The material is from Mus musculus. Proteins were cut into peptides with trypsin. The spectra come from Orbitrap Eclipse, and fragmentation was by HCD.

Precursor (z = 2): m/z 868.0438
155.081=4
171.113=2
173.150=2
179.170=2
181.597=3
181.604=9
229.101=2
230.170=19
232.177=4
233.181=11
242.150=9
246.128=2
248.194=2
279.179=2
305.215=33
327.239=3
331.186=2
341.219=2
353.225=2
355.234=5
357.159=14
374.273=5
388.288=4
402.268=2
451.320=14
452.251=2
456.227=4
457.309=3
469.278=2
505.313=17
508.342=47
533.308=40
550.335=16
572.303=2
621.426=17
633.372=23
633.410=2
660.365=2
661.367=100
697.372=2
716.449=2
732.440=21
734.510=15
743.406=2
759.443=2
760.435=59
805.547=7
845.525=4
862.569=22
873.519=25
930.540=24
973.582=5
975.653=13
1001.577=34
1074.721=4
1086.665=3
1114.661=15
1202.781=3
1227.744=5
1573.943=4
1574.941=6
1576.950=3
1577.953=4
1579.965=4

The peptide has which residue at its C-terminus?
K, lysine.

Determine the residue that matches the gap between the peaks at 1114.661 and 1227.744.
The two peaks differ by 113.083; this matches leucine or isoleucine (L/I), residue mass 113.084.

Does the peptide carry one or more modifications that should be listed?
Yes, the peptide has a TMTpro tag on the N-terminus and a TMTpro tag on K11.

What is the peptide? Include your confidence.
[TMTpro]-PMQVIGALIGK[TMTpro] [99%]

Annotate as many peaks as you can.
y1 +K[TMTpro] at 451.320 | y2 +G at 508.342 | y3 +I at 621.426 | y4 +L at 734.510 | y5 +A at 805.547 | y6 +G at 862.569 | y7 +I at 975.653 | y8 +V at 1074.721 | y9 +Q at 1202.781 | b1 +[TMTpro]-P at 402.268 | b2 +M at 533.308 | b3 +Q at 661.367 | b4 +V at 760.435 | b5 +I at 873.519 | b6 +G at 930.540 | b7 +A at 1001.577 | b8 +L at 1114.661 | b9 +I at 1227.744 | b4-NH3 at 743.406 | a1 at 374.273 | a2 at 505.313 | a3 at 633.372 | a4 at 732.440 | a5 at 845.525 | a7 at 973.582 | a8 at 1086.665 | int. IG at 171.113 | int. IGA at 242.150 | int. QVI at 341.219 | int. IGAL at 355.234 | cleaved tag at 305.215

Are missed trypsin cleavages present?
Missed cleavages: none.